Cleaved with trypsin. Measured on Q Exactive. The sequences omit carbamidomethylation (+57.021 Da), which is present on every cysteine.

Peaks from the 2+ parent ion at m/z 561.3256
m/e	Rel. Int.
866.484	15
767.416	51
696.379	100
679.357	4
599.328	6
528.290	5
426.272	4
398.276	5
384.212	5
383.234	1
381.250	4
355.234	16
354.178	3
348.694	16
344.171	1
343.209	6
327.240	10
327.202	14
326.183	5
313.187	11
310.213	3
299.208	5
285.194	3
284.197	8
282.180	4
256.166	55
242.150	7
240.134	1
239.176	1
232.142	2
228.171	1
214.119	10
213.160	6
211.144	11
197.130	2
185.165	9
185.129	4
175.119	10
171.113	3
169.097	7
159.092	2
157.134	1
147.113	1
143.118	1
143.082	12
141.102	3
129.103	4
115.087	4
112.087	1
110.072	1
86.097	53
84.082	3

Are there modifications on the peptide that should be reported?
None.

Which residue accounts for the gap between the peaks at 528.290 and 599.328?
The step is 71.038; alanine (A) has residue mass 71.037 and matches it.

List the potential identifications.
AALVAPAGQPAR
Reliability: almost certain
Not ruled out: none close

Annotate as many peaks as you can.
86.10 Imm-L/I, 112.09 Imm-R-17, 115.09 a2, 141.10 int(AP-28), 143.08 b2, 143.12 int(VA-28), 157.13 int(AL-28), 169.10 int(AP), 171.11 int(VA), 175.12 y1, 185.13 int(AL), 185.17 int(LV-28), 213.16 int(LV), 228.17 a3, 240.13 int(APA), 256.17 b3, 284.20 int(ALV), 326.18 y3-17, 327.24 a4, 343.21 y3, 348.69 y7^2, 354.18 int(PAGQ), 355.23 b4, 381.25 int(LVAP), 384.21 y8^2, 398.28 a5, 426.27 b5, 528.29 y5, 599.33 y6, 679.36 y7-17, 696.38 y7, 767.42 y8, 866.48 y9

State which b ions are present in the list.
b2, b3, b4 and b5.

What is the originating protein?
Probable branched-chain-amino-acid aminotransferase (Pden_4434, A1BAF4), residues 36 to 47.